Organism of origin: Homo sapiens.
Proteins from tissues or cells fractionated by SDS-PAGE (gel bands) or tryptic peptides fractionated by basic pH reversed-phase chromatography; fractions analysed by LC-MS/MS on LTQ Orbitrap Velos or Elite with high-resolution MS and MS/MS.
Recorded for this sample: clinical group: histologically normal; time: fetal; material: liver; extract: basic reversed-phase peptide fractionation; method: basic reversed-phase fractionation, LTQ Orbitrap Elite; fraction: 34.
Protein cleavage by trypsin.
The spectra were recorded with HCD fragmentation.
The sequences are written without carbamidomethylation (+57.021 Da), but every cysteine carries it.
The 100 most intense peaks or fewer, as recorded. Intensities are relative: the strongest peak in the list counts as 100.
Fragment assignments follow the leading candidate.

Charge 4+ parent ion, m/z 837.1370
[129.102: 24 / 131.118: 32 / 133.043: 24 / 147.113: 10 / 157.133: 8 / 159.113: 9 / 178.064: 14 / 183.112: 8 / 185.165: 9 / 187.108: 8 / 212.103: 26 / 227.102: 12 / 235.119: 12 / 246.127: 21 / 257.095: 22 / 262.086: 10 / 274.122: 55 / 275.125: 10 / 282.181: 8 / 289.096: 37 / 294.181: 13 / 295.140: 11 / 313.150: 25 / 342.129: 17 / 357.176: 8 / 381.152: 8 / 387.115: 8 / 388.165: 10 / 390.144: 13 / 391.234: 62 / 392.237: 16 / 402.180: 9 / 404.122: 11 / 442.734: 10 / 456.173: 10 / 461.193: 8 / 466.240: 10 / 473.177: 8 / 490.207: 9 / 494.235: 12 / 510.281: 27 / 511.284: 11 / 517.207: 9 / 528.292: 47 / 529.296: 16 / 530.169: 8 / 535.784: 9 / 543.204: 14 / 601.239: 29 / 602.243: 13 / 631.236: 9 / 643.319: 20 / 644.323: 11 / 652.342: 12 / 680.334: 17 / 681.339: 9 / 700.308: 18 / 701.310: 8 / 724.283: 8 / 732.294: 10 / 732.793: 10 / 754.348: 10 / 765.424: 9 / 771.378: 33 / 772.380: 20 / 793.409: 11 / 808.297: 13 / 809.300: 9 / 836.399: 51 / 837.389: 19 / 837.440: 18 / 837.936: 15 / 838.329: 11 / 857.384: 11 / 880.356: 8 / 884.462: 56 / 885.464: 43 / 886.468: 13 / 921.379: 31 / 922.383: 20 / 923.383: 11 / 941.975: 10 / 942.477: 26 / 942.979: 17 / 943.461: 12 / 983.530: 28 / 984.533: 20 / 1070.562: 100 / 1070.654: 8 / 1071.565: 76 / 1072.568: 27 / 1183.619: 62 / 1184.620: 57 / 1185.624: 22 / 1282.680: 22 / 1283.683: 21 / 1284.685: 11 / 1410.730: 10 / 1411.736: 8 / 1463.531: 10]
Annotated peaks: 1070.562 [y9] | 1071.565 [y9 13C] | 391.234 [y3] | 884.462 [y7] | 274.122 [b2] | 528.292 [y4] | 885.464 [y7 13C] | 771.378 [y6] | 921.379 [b7] | 601.239 [internal PNTCQ] | 983.530 [y8] | 510.281 [y4-H2O] | 1072.568 [y9 13C2] | 313.150 [internal PNT] | 129.102 [y1-H2O] | 133.043 [Imm-C(cam)] | 246.127 [a2] | 643.319 [y5] | 772.380 [y6 13C] | 984.533 [y8 13C] | 922.383 [b7 13C] | 700.308 [internal PNTCQV] | 342.129 [internal PED] | 392.237 [y3 13C] | 529.296 [y4 13C] | 543.204 [internal PEDNS] | 886.468 [y7 13C2] | 390.144 [internal TCQ] | 602.243 [internal PNTCQ 13C] | 294.181 [y2] | 494.235 [internal IQDH] | 404.122 [internal CQD] | 923.383 [b7 13C2] | 857.384 [b7-CH4SO] | 511.284 [y4-H2O 13C] | 644.323 [y5 13C] | 295.140 [internal PNT-H2O] | 754.348 [y6-NH3] | 275.125 [b2 13C] | 456.173 [internal PEDN] | 732.793 [b12(2+) 13C] | 147.113 [y1] | 442.734 [y7(2+)] | 388.165 [internal CQV] | 941.975 [y16(2+)] | 732.294 [b12(2+)] | 402.180 [b3] | 517.207 [b4] | 535.784 [y9(2+)] | 357.176 [internal IQD] | 461.193 [b7(2+)] | 473.177 [internal PNTC] | 701.310 [internal PNTCQV 13C] | 381.152 [internal QDH]
Plausible peptides:
#1 ICQDM(ox)KEPEDNSPNTCQVISVIQDHPFK: 99%
PTMs: oxidation on M5; Calculated mass: 3344.5112 Da; Mass error: +2.3 ppm; Matched intensity: 61%; Bond coverage: 14 of 27; Protein: Hemogen (HEMGN, Q9BXL5); Neutral mass: 3344.519 Da; Order not shown by the fragments: I1-C2, M5-E7, P8-S12, P13-I19